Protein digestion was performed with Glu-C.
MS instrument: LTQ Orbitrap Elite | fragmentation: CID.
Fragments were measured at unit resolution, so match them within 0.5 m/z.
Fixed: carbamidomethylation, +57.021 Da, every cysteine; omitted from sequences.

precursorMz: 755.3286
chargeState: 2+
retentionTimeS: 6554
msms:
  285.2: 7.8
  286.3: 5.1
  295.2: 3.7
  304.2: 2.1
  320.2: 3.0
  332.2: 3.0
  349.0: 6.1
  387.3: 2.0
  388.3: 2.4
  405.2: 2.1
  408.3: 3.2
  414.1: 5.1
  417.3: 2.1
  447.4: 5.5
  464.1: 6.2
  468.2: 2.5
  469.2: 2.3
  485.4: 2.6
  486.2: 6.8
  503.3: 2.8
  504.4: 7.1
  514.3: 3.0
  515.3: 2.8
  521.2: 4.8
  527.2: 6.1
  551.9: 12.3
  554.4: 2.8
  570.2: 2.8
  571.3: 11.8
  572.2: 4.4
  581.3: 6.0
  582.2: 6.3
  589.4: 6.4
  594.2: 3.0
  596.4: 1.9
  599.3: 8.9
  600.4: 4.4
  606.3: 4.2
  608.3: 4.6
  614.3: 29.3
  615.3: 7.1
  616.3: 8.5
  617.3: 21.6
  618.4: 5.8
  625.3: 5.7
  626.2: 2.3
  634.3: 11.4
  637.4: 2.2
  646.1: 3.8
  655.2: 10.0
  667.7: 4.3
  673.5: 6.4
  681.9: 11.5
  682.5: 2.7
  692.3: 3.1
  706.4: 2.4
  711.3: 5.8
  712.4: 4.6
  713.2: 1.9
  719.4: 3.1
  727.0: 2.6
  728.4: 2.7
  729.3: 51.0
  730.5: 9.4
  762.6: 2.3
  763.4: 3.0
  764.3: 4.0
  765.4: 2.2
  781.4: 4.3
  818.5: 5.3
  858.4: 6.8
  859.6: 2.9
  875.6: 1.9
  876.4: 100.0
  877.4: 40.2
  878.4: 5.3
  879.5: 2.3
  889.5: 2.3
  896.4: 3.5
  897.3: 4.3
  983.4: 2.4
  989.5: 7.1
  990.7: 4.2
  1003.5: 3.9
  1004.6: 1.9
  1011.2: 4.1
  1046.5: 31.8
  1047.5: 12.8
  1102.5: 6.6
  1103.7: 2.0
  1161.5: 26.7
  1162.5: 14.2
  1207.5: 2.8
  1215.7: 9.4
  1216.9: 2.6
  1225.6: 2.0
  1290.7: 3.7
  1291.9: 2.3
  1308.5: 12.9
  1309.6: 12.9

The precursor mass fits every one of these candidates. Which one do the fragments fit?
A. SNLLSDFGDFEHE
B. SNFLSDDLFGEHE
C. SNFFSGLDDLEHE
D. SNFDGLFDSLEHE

Choice D (SNFDGLFDSLEHE).

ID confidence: 0.99
Fragment assignments: {"285.2": "y2", "332.2": "b3-NH3", "414.1": "y3", "521.2": "b5", "527.2": "y4", "596.4": "y5-H2O", "606.3": "a6", "614.3": "y5", "615.3": "y5 13C", "616.3": "b6-H2O", "617.3": "b6-NH3", "618.4": "b6-NH3 13C", "634.3": "b6", "655.2": "y11++", "681.9": "b12++", "711.3": "y6-H2O", "729.3": "y6", "730.5": "y6 13C", "763.4": "b7-H2O", "764.3": "b7-NH3", "765.4": "b7-NH3 13C", "781.4": "b7", "858.4": "y7-H2O", "859.6": "y7-H2O 13C", "876.4": "y7", "877.4": "y7 13C", "896.4": "b8", "983.4": "b9", "989.5": "y8", "990.7": "y8 13C", "1046.5": "y9", "1047.5": "y9 13C", "1161.5": "y10", "1162.5": "y10 13C", "1207.5": "b11-H2O", "1225.6": "b11", "1308.5": "y11", "1309.6": "y11 13C"}